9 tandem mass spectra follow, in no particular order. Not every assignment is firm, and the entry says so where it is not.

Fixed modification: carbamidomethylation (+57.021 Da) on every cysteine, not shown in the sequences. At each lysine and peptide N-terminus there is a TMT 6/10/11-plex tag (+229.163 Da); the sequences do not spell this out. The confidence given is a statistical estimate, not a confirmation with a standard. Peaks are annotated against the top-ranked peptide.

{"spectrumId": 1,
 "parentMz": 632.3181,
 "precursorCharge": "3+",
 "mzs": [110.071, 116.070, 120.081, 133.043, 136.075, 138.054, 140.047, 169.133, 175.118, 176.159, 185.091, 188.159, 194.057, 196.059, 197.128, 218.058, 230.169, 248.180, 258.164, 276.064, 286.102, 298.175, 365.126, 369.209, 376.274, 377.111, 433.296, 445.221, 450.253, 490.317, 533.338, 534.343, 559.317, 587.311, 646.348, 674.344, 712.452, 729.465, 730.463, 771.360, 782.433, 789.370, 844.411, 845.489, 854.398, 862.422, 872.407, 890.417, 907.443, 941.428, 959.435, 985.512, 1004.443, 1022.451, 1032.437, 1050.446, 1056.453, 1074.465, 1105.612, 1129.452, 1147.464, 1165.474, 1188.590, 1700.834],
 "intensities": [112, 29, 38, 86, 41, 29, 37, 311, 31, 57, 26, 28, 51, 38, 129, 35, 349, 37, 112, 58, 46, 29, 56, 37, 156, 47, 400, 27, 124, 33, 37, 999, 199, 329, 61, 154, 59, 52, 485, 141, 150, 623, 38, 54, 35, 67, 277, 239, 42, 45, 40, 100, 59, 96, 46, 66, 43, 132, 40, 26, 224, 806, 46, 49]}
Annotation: {"110.071": "immonium H", "133.043": "immonium C(cam)", "136.075": "immonium Y", "169.133": "int PV-CO", "197.128": "int PV", "230.169": "tag ion", "276.064": "int CD", "298.175": "int PVT", "376.274": "y1", "377.111": "int DTC", "433.296": "y2", "450.253": "b2", "534.343": "y3", "559.317": "a3", "587.311": "b3", "646.348": "a4", "674.344": "b4", "712.452": "y5-H2O", "730.463": "y5", "771.360": "b5-H2O", "789.370": "b5", "845.489": "y6", "862.422": "a6", "872.407": "b6-H2O", "890.417": "b6", "1022.451": "a7", "1032.437": "b7-H2O", "1050.446": "b7", "1147.464": "b8-H2O", "1165.474": "b8"}
Best hit: YGHSDTCDPVTGK
Assignment confidence: high
Chemical formula: C75[13C]8H129N19[15N]2O27S | Bond coverage: 10 of 12

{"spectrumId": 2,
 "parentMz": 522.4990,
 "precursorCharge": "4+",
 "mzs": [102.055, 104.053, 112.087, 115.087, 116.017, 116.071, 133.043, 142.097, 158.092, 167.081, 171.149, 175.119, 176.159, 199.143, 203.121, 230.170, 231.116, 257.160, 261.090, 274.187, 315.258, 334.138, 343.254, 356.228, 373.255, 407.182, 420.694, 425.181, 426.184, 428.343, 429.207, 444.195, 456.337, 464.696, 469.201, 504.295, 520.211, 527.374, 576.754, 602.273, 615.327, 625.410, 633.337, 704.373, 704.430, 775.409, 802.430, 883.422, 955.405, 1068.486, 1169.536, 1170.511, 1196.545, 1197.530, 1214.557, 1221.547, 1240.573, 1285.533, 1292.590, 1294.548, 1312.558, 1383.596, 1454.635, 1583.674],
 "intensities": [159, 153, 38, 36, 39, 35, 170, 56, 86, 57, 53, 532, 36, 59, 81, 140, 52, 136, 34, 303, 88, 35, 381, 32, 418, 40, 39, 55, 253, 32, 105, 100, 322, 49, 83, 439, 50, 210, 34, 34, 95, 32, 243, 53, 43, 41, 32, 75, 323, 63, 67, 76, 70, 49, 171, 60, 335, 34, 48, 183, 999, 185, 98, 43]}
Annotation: {"102.055": "immonium E", "104.053": "immonium M", "112.087": "immonium R-NH3", "133.043": "immonium C(cam)", "158.092": "y1-NH3", "171.149": "int VV-CO", "175.119": "y1", "199.143": "int VV", "203.121": "int MV-CO", "230.170": "tag ion", "231.116": "int MV", "257.160": "y2-NH3", "261.090": "int EM", "274.187": "y2", "315.258": "a1", "343.254": "b1", "356.228": "y3-NH3", "373.255": "y3", "428.343": "a2", "456.337": "b2", "464.696": "y8++", "504.295": "y4", "520.211": "y9-H2O++", "527.374": "b3", "576.754": "y10-H2O++", "615.327": "y5-H2O", "633.337": "y5", "704.373": "y6", "775.409": "y7", "802.430": "b5", "1170.511": "y10", "1285.533": "y11", "1294.548": "b9-H2O", "1312.558": "b9", "1383.596": "b10", "1454.635": "b11", "1583.674": "b12"}
Best hit: IIACDDLEDAAEMVVR with a potassium ion in place of a proton (+37.956 Da); the site is not settled
Assignment confidence: fairly high

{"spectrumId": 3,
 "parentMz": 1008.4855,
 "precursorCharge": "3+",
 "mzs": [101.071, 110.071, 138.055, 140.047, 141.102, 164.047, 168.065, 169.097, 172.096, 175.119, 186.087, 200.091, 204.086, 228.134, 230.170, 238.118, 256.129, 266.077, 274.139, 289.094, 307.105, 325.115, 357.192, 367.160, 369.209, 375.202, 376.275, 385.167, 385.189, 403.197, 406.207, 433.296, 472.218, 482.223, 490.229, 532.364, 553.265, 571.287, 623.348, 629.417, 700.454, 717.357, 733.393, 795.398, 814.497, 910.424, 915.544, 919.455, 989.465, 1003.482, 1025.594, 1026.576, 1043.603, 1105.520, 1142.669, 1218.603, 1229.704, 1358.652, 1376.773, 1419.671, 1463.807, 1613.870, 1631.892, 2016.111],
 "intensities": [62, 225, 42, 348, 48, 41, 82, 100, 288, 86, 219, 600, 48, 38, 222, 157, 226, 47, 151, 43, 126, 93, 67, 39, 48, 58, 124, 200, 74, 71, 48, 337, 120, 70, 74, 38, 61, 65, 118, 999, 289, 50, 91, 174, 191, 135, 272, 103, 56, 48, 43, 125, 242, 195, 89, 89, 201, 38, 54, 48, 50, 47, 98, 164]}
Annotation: {"110.071": "immonium H", "175.119": "y1", "230.170": "tag ion", "623.348": "y5", "733.393": "b5", "795.398": "y7", "910.424": "y8", "919.455": "b7", "989.465": "y9-H2O", "1105.520": "b9", "1218.603": "b10", "1419.671": "b12"}
Best hit: SSLTDADADINSM[Oxidation]VTIHPN[Deamidated]GDVVYSR
Assignment confidence: medium
Could also be: SSLTDADADINSMVTIH[Oxidation]PN[Deamidated]GDVVYSR [very low]

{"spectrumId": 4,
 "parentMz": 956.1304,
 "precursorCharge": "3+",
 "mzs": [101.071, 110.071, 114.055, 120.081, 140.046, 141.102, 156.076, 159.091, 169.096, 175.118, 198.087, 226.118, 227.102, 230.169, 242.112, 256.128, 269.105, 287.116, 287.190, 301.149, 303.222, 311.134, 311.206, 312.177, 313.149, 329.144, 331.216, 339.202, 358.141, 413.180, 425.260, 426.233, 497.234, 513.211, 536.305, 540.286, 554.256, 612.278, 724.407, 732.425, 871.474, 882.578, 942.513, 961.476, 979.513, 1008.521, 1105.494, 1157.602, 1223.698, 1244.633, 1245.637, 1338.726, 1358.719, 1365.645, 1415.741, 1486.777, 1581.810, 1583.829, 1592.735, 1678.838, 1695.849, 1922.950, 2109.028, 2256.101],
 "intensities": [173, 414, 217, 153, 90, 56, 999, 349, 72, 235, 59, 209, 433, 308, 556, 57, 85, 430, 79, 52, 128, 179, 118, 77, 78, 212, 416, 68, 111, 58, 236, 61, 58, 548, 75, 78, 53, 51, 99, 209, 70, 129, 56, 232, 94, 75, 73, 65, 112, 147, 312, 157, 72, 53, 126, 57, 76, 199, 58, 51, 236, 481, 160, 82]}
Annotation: {"110.071": "immonium H", "120.081": "immonium F", "156.076": "y1", "159.091": "immonium W", "227.102": "int PE", "230.169": "tag ion", "269.105": "y2-H2O", "287.116": "y2", "303.222": "a1", "331.216": "b1", "358.141": "int PEM", "413.180": "int PEW", "513.211": "y4", "612.278": "y5", "882.578": "b4", "961.476": "b14++", "1223.698": "b7", "1338.726": "b8", "1581.810": "b11", "1678.838": "b12-NH3", "1695.849": "b12"}
Best hit: TPPKPEDDGGENPEWFVPEMH
Assignment confidence: high
Chemical formula: C123[13C]8H190N28[15N]2O40S | Bond coverage: 11 of 20

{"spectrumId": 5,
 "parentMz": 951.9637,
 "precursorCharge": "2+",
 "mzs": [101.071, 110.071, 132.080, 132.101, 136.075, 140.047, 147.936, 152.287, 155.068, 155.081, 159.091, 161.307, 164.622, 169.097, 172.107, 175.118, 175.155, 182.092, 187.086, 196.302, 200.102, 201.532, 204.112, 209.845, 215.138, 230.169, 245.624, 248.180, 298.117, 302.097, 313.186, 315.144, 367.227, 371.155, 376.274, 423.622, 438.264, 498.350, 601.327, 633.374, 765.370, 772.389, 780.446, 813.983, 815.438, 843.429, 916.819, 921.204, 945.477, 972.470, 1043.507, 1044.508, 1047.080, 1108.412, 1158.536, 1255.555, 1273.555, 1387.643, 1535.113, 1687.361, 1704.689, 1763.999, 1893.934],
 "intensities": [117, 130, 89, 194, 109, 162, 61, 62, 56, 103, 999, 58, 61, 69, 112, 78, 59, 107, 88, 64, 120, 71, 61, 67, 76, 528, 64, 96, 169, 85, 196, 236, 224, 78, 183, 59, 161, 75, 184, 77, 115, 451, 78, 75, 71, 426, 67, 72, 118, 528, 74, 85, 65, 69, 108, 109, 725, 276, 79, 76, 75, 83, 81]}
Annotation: {"101.071": "immonium Q", "110.071": "immonium H", "132.101": "y1", "136.075": "immonium Y", "159.091": "immonium W", "172.107": "int QA-CO", "200.102": "int QA", "230.169": "tag ion", "302.097": "int ADD", "313.186": "y3-H2O", "315.144": "int WQ", "367.227": "b1", "438.264": "b2", "601.327": "b3", "772.389": "b5", "815.438": "a6", "843.429": "b6", "972.470": "b7", "1043.507": "b8", "1044.508": "b8 isotope", "1158.536": "b9", "1255.555": "b10-H2O", "1273.555": "b10"}
Best hit: HAYGNAEADDLWQAL
Assignment confidence: high
Chemical formula: C82[13C]4H124N21[15N]O27 | Bond coverage: 10 of 14

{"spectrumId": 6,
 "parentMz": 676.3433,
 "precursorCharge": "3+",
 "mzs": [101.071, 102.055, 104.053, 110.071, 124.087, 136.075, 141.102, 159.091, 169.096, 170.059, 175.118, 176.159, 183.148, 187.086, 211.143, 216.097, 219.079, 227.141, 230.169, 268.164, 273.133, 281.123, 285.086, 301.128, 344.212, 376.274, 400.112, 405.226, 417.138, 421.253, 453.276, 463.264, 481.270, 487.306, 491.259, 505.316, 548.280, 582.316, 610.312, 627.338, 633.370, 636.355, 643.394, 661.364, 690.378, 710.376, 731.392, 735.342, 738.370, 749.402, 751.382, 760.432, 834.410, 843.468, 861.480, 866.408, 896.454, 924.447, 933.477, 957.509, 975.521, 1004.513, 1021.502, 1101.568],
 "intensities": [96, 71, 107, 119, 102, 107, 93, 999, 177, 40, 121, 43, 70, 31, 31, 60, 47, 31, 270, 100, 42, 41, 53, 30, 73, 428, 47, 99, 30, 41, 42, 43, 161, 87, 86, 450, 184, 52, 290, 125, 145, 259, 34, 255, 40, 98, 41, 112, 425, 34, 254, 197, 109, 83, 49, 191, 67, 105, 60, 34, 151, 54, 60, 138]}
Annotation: {"101.071": "immonium Q", "102.055": "immonium E", "104.053": "immonium M", "110.071": "immonium H", "159.091": "immonium W", "175.118": "y1", "230.169": "tag ion", "268.164": "int PAV", "344.212": "b1", "405.226": "y3", "453.276": "a2", "463.264": "b2-H2O", "481.270": "b2", "582.316": "a3", "610.312": "b3", "710.376": "a4", "735.342": "y6", "738.370": "b4", "834.410": "y7", "896.454": "a5", "924.447": "b5", "933.477": "y8", "1004.513": "y9", "1021.502": "b6", "1101.568": "y10"}
Best hit: NHEQWPAVVSQDVMR isolated at M+2
Assignment confidence: high
Chemical formula: C85[13C]4H138N25[15N]O26S | Bond coverage: 11 of 14

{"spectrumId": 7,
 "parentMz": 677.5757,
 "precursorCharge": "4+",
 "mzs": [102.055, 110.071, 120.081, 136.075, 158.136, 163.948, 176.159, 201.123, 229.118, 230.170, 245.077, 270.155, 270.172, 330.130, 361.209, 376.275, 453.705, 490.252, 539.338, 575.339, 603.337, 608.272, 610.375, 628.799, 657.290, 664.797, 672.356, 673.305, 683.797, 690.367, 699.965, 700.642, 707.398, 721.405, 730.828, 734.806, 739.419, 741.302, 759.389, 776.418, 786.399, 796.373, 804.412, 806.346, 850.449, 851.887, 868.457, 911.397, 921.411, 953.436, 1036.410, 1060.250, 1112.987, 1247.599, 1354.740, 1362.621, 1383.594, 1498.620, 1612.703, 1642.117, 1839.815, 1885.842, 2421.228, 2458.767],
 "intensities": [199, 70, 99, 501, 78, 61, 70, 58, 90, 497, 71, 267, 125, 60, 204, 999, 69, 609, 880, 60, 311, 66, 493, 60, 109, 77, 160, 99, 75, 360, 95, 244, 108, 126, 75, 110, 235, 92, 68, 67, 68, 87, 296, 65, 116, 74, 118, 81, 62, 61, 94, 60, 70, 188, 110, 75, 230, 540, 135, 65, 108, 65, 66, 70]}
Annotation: {"102.055": "immonium E", "136.075": "immonium Y", "201.123": "int LS", "229.118": "int LD", "230.170": "tag ion", "245.077": "int DE", "270.172": "y2++", "330.130": "int EEA", "361.209": "b1", "376.275": "y1", "490.252": "b2", "539.338": "y2", "575.339": "a3", "603.337": "b3", "610.375": "y3", "672.356": "b4-H2O", "690.367": "b4", "721.405": "y4-H2O", "739.419": "y4", "776.418": "a5", "786.399": "b5-H2O", "804.412": "b5", "850.449": "y5-H2O", "851.887": "y12-NH3++", "868.457": "y5", "1383.594": "b10", "1498.620": "b11", "1839.815": "b14", "1885.842": "y14-H2O"}
Best hit: MELSNPSELDDLLDEEAYK plus a calcium ion in place of two protons (+37.947 Da), site not determined
Assignment confidence: fairly high

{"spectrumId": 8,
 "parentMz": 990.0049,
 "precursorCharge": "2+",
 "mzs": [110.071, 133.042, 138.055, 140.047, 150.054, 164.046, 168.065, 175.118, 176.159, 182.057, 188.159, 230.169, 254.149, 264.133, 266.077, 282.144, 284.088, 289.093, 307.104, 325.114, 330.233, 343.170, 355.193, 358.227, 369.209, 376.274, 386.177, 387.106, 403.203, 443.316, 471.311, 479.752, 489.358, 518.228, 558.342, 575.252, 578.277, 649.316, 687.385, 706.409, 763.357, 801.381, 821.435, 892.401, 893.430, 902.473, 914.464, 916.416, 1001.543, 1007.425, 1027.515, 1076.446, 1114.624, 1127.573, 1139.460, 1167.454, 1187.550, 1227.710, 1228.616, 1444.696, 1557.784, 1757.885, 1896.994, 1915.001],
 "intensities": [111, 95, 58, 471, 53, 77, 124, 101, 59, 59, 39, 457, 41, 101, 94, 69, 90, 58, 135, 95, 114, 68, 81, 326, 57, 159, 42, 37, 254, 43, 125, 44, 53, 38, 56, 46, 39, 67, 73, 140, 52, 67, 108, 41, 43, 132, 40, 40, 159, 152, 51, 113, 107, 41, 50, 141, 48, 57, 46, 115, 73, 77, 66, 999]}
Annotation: {"175.118": "y1", "230.169": "tag ion", "330.233": "a1", "358.227": "b1", "386.177": "y3-NH3", "403.203": "y3", "443.316": "a2", "471.311": "b2", "518.228": "y4", "558.342": "b3", "687.385": "b4", "801.381": "y7-CH4SO", "902.473": "b6", "914.464": "y8-CH4SO", "1001.543": "b7", "1114.624": "b8", "1127.573": "y10-CH4SO", "1227.710": "b9", "1228.616": "y11-CH4SO", "1444.696": "y13-CH4SO", "1557.784": "y14-CH4SO"}
Best hit: QISETNVILSM[Oxidation]DNNR
Assignment confidence: high
Chemical formula: C78[13C]4H140N23[15N]O30S | Bond coverage: 11 of 14

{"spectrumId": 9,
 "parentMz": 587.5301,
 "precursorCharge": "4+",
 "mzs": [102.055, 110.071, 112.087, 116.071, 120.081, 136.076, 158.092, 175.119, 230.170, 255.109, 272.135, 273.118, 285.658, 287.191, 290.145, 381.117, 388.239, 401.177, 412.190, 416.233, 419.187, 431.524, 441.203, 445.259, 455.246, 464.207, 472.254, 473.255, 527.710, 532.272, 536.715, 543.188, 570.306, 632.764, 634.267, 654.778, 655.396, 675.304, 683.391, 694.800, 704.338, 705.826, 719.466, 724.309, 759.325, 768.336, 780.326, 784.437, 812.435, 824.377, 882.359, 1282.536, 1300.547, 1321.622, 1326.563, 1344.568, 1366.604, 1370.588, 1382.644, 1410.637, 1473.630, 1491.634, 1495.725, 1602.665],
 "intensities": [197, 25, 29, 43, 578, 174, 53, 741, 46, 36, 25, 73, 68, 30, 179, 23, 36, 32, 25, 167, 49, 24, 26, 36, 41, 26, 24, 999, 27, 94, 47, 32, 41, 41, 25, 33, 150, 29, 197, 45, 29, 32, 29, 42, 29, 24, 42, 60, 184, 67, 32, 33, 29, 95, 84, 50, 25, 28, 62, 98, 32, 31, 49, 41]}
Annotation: no ion series assigned
Best hit: no peptide assigned

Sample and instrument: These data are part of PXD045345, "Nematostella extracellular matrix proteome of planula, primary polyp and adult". Origin (species): Nematostella vectensis. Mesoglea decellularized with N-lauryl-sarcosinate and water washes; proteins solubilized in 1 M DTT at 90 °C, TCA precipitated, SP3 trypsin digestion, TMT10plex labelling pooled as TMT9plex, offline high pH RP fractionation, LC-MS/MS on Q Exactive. The peptides come from proteins digested with trypsin. Tandem mass spectra were obtained on Q Exactive.